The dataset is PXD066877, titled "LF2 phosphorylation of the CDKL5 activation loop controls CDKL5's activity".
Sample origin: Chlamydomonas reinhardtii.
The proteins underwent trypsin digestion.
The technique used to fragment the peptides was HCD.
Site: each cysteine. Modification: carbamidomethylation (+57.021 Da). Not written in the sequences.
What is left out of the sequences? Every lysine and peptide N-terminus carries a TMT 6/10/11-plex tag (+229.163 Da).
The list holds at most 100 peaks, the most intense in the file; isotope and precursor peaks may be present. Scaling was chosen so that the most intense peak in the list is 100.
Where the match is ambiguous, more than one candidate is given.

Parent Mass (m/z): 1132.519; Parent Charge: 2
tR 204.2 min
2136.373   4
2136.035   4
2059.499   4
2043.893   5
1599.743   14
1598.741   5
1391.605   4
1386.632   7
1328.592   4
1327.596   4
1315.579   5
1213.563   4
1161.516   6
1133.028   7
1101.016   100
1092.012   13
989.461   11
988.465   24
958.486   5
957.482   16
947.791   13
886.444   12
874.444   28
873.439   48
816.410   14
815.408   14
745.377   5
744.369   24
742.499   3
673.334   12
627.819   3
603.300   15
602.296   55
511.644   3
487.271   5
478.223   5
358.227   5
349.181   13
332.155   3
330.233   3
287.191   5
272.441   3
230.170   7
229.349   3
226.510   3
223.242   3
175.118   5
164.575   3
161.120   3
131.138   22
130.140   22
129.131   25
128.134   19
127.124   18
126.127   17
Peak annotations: y1 +R (175.118), y3 +SS (349.181), y4 +E (478.223), y9 (873.439), y10 +D (988.465), b1 +G (287.191), b2 +A (358.227), b3 +E (487.271), b4 +D (602.296), b5 +A (673.334), b6 +A (744.369), b7 +A (815.408), b8 +A (886.444), b9 +A (957.482), y3-NH3 (332.155), y18-CH4SO (1598.741), b13-CH4SO (1327.596), a2 (330.233), cleaved tag (230.170), reporter (126.127), reporter (127.124), reporter (128.134), reporter (129.131), reporter (130.140), reporter (131.138), b4 iso1 (603.300), b6 iso1 (745.377), b7 iso1 (816.410), y9 iso1 (874.444), b9 iso1 (958.486), y10 iso1 (989.461), b13-CH4SO iso1 (1328.592)
Interpretation: GAEDAAAAAM[Oxidation]GDDAGPGIESSR (confidence 99%)
Mods: oxidation on M10
Share of listed intensity explained: 68%
From protein: Dynein axonemal intermediate chain 4 (BOP5, Q5XPS1)
Position in protein: 161-182
Measured neutral mass: 2263.023 Da
Order not shown by the fragments: M10-D12, A14-I18